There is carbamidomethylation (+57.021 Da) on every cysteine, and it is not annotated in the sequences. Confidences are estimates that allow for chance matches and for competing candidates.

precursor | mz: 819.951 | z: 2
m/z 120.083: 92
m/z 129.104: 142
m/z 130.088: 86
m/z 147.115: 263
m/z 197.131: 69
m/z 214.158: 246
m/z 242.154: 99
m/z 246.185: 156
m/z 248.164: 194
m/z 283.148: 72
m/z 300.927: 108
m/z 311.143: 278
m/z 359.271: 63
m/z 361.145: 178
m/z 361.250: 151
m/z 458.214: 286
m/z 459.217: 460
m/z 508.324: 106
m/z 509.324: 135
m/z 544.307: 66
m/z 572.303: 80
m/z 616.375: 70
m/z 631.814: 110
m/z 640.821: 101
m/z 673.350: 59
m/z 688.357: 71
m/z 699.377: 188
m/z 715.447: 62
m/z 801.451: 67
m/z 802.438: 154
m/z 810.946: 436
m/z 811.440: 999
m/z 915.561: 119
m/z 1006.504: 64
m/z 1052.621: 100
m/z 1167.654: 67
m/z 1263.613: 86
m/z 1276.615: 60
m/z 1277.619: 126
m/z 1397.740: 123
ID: QITEDHSLVQELVK, 99%
Chemical formula: C71H119N19O25
Matched intensity: 64%
Cleavages seen: 9 of 13
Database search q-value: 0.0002
Measured neutral mass: 1637.887 Da
Assigned peaks:
m/z 120.083: 92 n/a
m/z 129.104: 142 y1-H2O
m/z 130.088: 86 y1-NH3
m/z 147.115: 263 y1
m/z 197.131: 69 n/a
m/z 214.158: 246 a2
m/z 242.154: 99 b2
m/z 246.185: 156 y2
m/z 248.164: 194 n/a
m/z 283.148: 72 n/a
m/z 300.927: 108 n/a
m/z 311.143: 278 n/a
m/z 359.271: 63 y3
m/z 361.145: 178 n/a
m/z 361.250: 151 n/a
m/z 458.214: 286 n/a
m/z 459.217: 460 int(ITED)
m/z 508.324: 106 n/a
m/z 509.324: 135 n/a
m/z 544.307: 66 n/a
m/z 572.303: 80 n/a
m/z 616.375: 70 y5
m/z 631.814: 110 b11-H2O(2+)
m/z 640.821: 101 b11(2+)
m/z 673.350: 59 n/a
m/z 688.357: 71 b12-H2O(2+)
m/z 699.377: 188 y12(2+)
m/z 715.447: 62 y6
m/z 801.451: 67 n/a
m/z 802.438: 154 n/a
m/z 810.946: 436 precursor-H2O(2+)
m/z 811.440: 999 precursor-NH3(2+)
m/z 915.561: 119 y8
m/z 1006.504: 64 b9-NH3
m/z 1052.621: 100 y9
m/z 1167.654: 67 y10
m/z 1263.613: 86 b11-NH3
m/z 1276.615: 60 n/a
m/z 1277.619: 126 n/a
m/z 1397.740: 123 y12

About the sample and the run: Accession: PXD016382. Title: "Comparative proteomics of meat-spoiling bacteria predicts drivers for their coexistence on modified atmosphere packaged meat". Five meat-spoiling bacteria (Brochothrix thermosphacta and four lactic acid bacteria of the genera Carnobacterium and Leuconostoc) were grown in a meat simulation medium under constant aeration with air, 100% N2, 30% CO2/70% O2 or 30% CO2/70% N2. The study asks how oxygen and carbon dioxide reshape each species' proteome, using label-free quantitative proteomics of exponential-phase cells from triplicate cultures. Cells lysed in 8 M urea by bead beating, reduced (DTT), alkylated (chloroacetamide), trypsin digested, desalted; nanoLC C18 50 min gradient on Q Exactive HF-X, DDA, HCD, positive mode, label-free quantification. The sample: material: bacterial cells; medium: meat simulation medium; time: exponential growth phase. Digestion of the proteins employed trypsin. MS2 spectra: HCD, acquired on Q Exactive HF-X.